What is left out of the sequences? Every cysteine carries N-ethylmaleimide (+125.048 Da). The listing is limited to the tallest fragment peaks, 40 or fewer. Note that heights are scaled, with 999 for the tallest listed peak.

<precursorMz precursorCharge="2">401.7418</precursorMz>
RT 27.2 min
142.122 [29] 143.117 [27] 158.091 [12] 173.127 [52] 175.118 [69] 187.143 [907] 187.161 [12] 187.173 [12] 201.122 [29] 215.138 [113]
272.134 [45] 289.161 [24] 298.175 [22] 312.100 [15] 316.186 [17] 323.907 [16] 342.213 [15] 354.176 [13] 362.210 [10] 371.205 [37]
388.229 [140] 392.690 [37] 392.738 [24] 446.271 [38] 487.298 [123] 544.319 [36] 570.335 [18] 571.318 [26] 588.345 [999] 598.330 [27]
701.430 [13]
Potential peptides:
#1 TITVVNR | 99%
Modified residues: none; Monoisotopic mass: 801.4709 Da; Precursor neutral mass: 801.469 Da; Order not fixed by the main ion series: none
Marked peaks:
142.122 [29](?) 143.117 [27](?) 158.091 [12](y_1-NH3) 173.127 [52](TV-CO internal) 175.118 [69](y_1) 187.143 [907](a_2) 187.161 [12](?) 187.173 [12](?) 201.122 [29](TV internal) 215.138 [113](b_2)
272.134 [45](y_2-NH3) 289.161 [24](y_2) 298.175 [22](b_3-H2O) 312.100 [15](?) 316.186 [17](b_3) 323.907 [16](?) 342.213 [15](y_6-H2O²⁺) 354.176 [13](?) 362.210 [10](?) 371.205 [37](y_3-NH3)
388.229 [140](y_3) 392.690 [37](?) 392.738 [24](prec-H2O²⁺) 446.271 [38](?) 487.298 [123](y_4) 544.319 [36](?) 570.335 [18](y_5-H2O) 571.318 [26](y_5-NH3) 588.345 [999](y_5) 598.330 [27](?)
701.430 [13](y_6)

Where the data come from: The study's record names Yarrowia lipolytica and Rhodotorula toruloides. Protein cleavage by trypsin. Fragmented using HCD.